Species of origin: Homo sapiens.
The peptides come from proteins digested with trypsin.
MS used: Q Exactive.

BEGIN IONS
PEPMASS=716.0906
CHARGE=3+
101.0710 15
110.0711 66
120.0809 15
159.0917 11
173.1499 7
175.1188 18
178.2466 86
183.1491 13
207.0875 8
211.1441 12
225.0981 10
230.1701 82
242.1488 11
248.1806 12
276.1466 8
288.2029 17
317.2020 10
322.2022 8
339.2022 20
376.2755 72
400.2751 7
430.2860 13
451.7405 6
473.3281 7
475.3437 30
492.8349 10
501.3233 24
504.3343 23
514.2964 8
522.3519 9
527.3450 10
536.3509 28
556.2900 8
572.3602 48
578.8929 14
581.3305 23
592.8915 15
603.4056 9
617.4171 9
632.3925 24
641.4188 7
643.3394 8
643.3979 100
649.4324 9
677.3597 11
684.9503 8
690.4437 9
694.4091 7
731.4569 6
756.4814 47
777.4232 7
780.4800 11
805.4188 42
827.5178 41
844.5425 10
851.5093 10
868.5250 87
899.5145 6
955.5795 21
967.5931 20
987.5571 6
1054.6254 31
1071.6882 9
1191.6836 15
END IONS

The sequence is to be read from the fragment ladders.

The precursor's neutral mass is 2145.250 Da, given m/z 716.0906 and charge 3+.

For the y series, read from the C-terminus and start from water plus a proton (19.018):
y1 175.1188: +156.1010 = R
y2 288.2029: +113.0841 = L/I
y 868.5250: +580.3221 = unidentified residues
y 967.5931: +99.0681 = V
y 1054.6254: +87.0323 = S
y 1191.6836: +137.0582 = H
From the end of the y ladder to the whole peptide (MH+): 954.57 = unidentified residues

b series | from N-terminus | start H+ (1.007):
b1 317.2020: +316.1947 = S with the terminal +229.16
b2 430.2860: +113.0840 = L/I
b3 501.3233: +71.0373 = A
b4 572.3602: +71.0369 = A
b5 643.3979: +71.0377 = A
b6 756.4814: +113.0835 = L/I
b7 827.5178: +71.0364 = A
b8 955.5795: +128.0617 = Q

Result: [TMT6plex]-SLAAALAQHSV[gap 580.3221]LR, incomplete where a mass is shown. L = Leu or Ile.

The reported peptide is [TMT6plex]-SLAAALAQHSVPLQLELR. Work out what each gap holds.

PLQLE accounts for the 580.3221 gap (calc. 580.322).
The peptide's calculated mass is 2145.247 Da.

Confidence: 0.99
Peak assignments: 101.0710: imm. Q, 110.0711: imm. H, 175.1188: y1+, 183.1491: int(PL-CO), 207.0875: int(HS-H2O), 211.1441: int(PL), 225.0981: int(HS), 230.1701: cleaved tag, 242.1488: int(LQ), 288.2029: y2+, 317.2020: b1+, 339.2022: int(PLQ), 430.2860: b2+, 473.3281: a3+, 501.3233: b3+, 572.3602: b4+, 581.3305: b10-H2O++, 643.3979: b5+, 694.4091: int(PLQLEL), 756.4814: b6+, 827.5178: b7+, 868.5250: y7+, 955.5795: b8+, 967.5931: y8+, 1054.6254: y9+, 1191.6836: y10+